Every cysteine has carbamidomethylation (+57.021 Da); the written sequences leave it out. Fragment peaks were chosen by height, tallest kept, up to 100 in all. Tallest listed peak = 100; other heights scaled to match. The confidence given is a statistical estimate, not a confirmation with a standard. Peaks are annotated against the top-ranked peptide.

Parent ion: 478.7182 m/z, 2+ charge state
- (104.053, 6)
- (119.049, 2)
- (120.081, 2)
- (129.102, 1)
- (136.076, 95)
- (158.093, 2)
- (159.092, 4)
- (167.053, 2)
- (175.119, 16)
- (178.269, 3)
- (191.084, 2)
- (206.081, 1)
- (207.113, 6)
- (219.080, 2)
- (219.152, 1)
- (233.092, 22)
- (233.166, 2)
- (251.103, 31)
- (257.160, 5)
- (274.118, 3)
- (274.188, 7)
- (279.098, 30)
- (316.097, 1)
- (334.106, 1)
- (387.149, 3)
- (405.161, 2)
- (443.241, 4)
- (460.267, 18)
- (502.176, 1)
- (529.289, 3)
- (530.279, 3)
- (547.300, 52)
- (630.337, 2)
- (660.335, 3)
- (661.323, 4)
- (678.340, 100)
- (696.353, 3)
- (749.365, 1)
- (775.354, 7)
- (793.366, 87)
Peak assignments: y1 +R 175.119 | y4 +FKD[-18.0106] 547.300 | y5 +M 678.340 | y6 +D 793.366 | b2 +YD 279.098 | y1-NH3 158.093 | y4-H2O 529.289 | y5-H2O 660.335 | y6-H2O 775.354 | a2 251.103 | immonium M 104.053 | immonium F 120.081 | immonium Y 136.076
Candidate: YDMFKD[-18.0106]R
Probability correct: 80%
Lower-ranked matches: none found
Neutral mass: 955.422 Da

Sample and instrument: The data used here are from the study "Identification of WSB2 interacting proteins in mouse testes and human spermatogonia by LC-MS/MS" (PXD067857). The study covers Homo sapiens and Mus musculus. Conditions of this sample: material: spermatogonia cell line lysate; treatment: control IgG pull-down. Proteins were subjected to digestion with trypsin. The experiment used Orbitrap Fusion Lumos as its mass spectrometer. Fragments with a clear isotope pattern were recalculated as singly charged ions.